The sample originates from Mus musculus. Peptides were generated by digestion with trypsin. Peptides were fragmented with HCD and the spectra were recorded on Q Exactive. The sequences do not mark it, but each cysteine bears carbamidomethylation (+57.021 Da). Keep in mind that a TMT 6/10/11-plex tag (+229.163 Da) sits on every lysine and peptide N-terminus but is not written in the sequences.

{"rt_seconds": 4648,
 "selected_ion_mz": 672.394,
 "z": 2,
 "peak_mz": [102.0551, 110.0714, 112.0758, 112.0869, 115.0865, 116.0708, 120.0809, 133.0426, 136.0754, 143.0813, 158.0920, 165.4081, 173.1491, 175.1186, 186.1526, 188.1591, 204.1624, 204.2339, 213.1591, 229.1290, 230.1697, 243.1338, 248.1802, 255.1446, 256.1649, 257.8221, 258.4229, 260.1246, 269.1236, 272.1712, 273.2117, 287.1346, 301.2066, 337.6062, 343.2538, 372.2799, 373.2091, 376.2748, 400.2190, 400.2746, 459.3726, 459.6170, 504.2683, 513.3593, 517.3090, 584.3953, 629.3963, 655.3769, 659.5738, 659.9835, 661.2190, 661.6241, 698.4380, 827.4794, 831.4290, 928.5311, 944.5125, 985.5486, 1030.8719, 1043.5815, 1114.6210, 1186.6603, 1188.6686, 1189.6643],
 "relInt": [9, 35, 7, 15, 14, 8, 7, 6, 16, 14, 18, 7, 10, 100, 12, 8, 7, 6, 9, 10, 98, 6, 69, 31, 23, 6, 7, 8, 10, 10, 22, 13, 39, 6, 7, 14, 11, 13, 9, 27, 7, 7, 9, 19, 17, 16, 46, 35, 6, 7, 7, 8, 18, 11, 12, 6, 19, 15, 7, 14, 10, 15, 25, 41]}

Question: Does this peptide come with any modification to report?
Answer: No, nothing to report.

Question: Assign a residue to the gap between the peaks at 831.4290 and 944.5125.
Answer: A difference of 113.0835 is observed; it matches leucine or isoleucine (L/I), residue mass 113.0841.

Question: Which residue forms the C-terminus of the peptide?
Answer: Arginine (R).

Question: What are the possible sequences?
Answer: AVLANETGLAR (confidence 0.99)

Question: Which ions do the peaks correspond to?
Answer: 102.0551: imm E | 112.0869: imm R-NH3 | 158.0920: y(1)-NH3+ | 175.1186: y(1)+ | 229.1290: y(2)-NH3+ | 230.1697: intact tag | 273.2117: a(1)+ | 301.2066: b(1)+ | 372.2799: a(2)+ | 400.2746: b(2)+ | 513.3593: b(3)+ | 517.3090: y(5)+ | 584.3953: b(4)+ | 698.4380: b(5)+ | 827.4794: b(6)+ | 831.4290: y(8)+ | 928.5311: b(7)+ | 944.5125: y(9)+ | 985.5486: b(8)+ | 1043.5815: y(10)+

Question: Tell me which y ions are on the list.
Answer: y1, y5, y8, y9 and y10.

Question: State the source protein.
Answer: CREB/ATF bZIP transcription factor (Crebzf, Q91ZR3), residues 273 to 283.